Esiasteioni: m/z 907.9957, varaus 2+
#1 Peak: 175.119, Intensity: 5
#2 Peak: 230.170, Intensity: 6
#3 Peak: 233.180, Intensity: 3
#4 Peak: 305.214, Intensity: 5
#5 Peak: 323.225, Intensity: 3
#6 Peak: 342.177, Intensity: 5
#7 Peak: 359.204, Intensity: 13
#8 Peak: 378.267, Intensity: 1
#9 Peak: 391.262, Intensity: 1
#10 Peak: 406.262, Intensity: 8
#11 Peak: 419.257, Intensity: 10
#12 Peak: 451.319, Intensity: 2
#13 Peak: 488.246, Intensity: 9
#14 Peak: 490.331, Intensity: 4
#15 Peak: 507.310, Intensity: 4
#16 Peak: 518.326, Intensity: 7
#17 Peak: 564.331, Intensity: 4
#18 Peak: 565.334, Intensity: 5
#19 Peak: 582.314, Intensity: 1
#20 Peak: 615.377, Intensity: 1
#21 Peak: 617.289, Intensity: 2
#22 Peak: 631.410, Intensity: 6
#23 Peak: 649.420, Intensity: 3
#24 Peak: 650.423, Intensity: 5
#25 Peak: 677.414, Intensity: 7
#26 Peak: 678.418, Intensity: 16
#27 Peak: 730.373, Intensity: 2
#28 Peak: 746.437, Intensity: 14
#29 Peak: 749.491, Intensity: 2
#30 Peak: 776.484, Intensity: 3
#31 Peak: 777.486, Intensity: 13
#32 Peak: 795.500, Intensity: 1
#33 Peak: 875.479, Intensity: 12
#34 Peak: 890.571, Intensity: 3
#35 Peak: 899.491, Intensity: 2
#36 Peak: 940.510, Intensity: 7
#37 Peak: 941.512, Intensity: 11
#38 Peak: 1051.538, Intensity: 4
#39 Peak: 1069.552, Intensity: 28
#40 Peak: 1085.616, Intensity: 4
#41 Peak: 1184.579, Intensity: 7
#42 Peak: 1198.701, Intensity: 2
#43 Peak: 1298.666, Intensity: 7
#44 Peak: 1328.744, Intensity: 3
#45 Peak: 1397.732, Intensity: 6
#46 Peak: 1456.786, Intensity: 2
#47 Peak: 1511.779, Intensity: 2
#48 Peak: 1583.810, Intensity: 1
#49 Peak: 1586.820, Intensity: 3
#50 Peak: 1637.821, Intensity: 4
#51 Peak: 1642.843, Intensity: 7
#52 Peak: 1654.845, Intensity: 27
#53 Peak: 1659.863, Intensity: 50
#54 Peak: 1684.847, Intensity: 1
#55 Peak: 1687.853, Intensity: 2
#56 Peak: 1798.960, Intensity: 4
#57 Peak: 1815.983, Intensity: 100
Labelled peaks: {"y(1)": 175.119, "cleaved tag": 305.214, "y(3)-NH3": 342.177, "y(3)": 359.204, "a(1)": 391.262, "b(1)": 419.257, "y(4)": 488.246, "a(2)": 490.331, "b(2)": 518.326, "int PILEE": 582.314, "y(5)": 617.289, "b(3)": 631.410, "y(6)": 730.373, "b(4)": 746.437, "b(5)": 875.479, "y(8)": 940.510, "y(9)-H2O": 1051.538, "y(9)": 1069.552, "b(7)": 1085.616, "y(10)": 1184.579, "b(8)": 1198.701, "b(10)": 1456.786}
Sequence: [+304.2071]-NVIDEPILEEPSR (prob. 0.99)
Elemental formula: C73[13C]7H132N18[15N]2O27
Calculated mass: 1813.9746 Da
Share of listed intensity explained: 32%
Cleavages seen: 10 of 12
Residues the ladder does not order: P6-I7, P11-S12

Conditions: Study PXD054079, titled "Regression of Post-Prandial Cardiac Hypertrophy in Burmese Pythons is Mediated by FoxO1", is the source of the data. Material from Python bivittatus was analysed. The sample: material: heart ventricle tissue; mixed: pooled feeding timepoints (TMT multiplex). The sample was digested using trypsin. For these measurements the instrument was Q Exactive HF-X. Peaks come from MaxQuant's processed lists, in which most multiply charged fragments are given as 1+.